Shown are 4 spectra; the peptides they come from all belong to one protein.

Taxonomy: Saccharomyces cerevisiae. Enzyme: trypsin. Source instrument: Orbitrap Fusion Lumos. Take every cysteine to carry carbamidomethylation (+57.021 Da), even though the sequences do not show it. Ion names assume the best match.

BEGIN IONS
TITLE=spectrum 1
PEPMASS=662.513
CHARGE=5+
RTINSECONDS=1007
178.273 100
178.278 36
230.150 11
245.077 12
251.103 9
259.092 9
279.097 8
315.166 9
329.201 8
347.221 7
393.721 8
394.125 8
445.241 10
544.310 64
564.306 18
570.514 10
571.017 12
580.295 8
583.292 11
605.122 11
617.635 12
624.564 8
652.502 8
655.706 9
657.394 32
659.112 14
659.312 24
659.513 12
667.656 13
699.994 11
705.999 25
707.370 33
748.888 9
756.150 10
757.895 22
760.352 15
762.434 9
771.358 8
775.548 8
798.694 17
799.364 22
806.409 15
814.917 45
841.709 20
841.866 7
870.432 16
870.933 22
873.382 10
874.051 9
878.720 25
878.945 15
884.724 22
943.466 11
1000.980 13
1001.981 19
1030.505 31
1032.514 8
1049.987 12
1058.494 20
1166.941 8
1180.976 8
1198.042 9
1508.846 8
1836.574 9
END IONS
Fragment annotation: 762.434: y7; 564.306: y10^2+; 707.370: y13^2+; 757.895: y14^2+; 814.917: y15^2+; 878.945: y16^2+; 943.466: y17^2+; 1000.980: y18^2+; 667.656: y18^3+; 1058.494: y19^2+; 705.999: y19^3+; 760.352: y20^3+; 798.694: y21^3+; 841.709: y22^3+; 884.724: y23^3+; 230.150: b2; 445.241: b4; 544.310: b5; 657.394: b6; 329.201: b6^2+; 393.721: b7^2+; 1030.505: b9; 878.720: b23^3+; 748.888: y14-H2O^2+; 806.409: y15-NH3^2+; 870.432: y16-NH3^2+; 1049.987: y19-NH3^2+; 659.112: precursor-NH3^5+; 245.077: int(ED); 251.103: int(DY-CO); 259.092: int(EE); 279.097: int(DY); 315.166: int(SQV); 394.125: int(DYD); 659.312: precursor-NH3^5+ isotope; 659.513: precursor-NH3^5+ 2nd isotope; 870.933: y16-NH3^2+ isotope
Leading candidate: TKSQVIEEDYDDEQNTSAQHVESDKITAK (prob. 99%)

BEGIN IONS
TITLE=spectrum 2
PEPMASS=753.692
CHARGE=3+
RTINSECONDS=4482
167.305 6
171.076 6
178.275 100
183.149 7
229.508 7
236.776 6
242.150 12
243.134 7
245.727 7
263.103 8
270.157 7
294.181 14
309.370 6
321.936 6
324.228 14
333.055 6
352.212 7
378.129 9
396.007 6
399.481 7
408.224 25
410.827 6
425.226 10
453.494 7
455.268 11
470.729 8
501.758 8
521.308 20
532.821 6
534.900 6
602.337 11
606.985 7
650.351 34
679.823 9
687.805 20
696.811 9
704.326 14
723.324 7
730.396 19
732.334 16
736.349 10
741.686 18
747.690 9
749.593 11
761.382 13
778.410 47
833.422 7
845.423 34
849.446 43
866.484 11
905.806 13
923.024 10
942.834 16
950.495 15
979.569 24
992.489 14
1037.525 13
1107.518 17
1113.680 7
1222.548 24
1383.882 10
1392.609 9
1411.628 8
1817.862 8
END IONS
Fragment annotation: 294.181: y2; 408.224: y3; 521.308: y4; 650.351: y5; 778.410: y6; 849.446: y7; 425.226: y7^2+; 950.495: y8; 1037.525: y9; 324.228: b3; 455.268: b4; 602.337: b5; 730.396: b6; 845.423: b7; 992.489: b8; 1107.518: b9; 1222.548: b10; 761.382: y6-NH3; 1392.609: b12-H2O; 183.149: a2; 747.690: precursor-H2O^3+; 243.134: int(EI); 263.103: int(DF); 378.129: int(DFD); 732.334: int(PIMFQD)
Leading candidate: IPIMFQDFDDSTAQEINFK (prob. 99%)

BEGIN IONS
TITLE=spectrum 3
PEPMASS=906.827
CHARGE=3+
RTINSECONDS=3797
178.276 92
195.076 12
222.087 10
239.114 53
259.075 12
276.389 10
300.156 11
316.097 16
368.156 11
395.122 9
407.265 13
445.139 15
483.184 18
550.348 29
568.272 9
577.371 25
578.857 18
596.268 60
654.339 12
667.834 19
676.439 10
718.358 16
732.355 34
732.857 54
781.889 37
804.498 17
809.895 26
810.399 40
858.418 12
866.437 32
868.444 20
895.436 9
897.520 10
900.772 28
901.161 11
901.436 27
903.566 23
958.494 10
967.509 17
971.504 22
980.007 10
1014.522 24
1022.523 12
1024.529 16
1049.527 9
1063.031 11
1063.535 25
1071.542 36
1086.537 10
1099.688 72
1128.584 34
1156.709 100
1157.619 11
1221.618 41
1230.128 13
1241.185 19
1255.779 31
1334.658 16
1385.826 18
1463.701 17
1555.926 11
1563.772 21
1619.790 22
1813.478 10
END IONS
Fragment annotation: 407.265: y3; 577.371: y5; 676.439: y6; 804.498: y7; 903.566: y8; 1099.688: y10; 550.348: y10^2+; 1156.709: y11; 578.857: y11^2+; 1255.779: y12; 239.114: b2; 368.156: b3; 483.184: b4; 596.268: b5; 1049.527: b9; 1334.658: b12; 667.834: b12^2+; 1463.701: b13; 732.355: b13^2+; 781.889: b14^2+; 1619.790: b15; 810.399: b15^2+; 568.272: a5; 901.161: precursor-NH3^3+; 300.156: int(GLE); 732.857: b13^2+ isotope
Leading candidate: THEDLPKEVDGLEVGPVVQVGIFIK (prob. 99%)

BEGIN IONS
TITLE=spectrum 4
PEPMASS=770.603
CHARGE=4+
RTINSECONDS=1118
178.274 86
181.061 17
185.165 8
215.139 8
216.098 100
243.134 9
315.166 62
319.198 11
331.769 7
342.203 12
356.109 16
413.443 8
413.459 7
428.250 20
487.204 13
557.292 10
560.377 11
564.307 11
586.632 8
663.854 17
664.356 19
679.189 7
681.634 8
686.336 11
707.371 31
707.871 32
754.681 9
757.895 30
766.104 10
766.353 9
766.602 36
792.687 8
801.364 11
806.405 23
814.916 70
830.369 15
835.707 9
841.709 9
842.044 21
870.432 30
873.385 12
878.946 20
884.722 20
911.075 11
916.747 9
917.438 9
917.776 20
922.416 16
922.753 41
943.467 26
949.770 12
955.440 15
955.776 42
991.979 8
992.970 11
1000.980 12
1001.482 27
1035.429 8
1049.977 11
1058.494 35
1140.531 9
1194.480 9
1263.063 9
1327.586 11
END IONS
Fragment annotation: 319.198: y3; 560.377: y5; 564.307: y10^2+; 663.854: y12^2+; 707.371: y13^2+; 757.895: y14^2+; 814.916: y15^2+; 878.946: y16^2+; 943.467: y17^2+; 1000.980: y18^2+; 1058.494: y19^2+; 841.709: y22^3+; 884.722: y23^3+; 922.416: y24^3+; 955.440: y25^3+; 216.098: b2; 315.166: b3; 428.250: b4; 557.292: b5; 686.336: b6; 801.364: b7; 1194.480: b10; 806.405: y15-NH3^2+; 870.432: y16-NH3^2+; 991.979: y18-H2O^2+; 1049.977: y19-NH3^2+; 766.104: precursor-H2O^4+; 766.353: precursor-NH3^4+; 215.139: int(IT); 243.134: int(IE); 342.203: int(VIE); 487.204: int(IEED); 664.356: y12^2+ isotope; 707.871: y13^2+ isotope; 842.044: y22^3+ isotope; 922.753: y24^3+ isotope; 955.776: y25^3+ isotope; 1001.482: y18^2+ isotope
Leading candidate: SQVIEEDYDDEQNTSAQHVESDKITAK (prob. 99%)

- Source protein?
  Cohesin subunit SCC3 (IRR1, P40541).

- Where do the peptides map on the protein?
  TKSQVIEEDYDDEQNTSAQHVESDKITAK (12-40), SQVIEEDYDDEQNTSAQHVESDKITAK (14-40), THEDLPKEVDGLEVGPVVQVGIFIK (536-560), IPIMFQDFDDSTAQEINFK (840-858).

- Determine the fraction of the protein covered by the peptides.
  73 of 1150 residues covered (6%).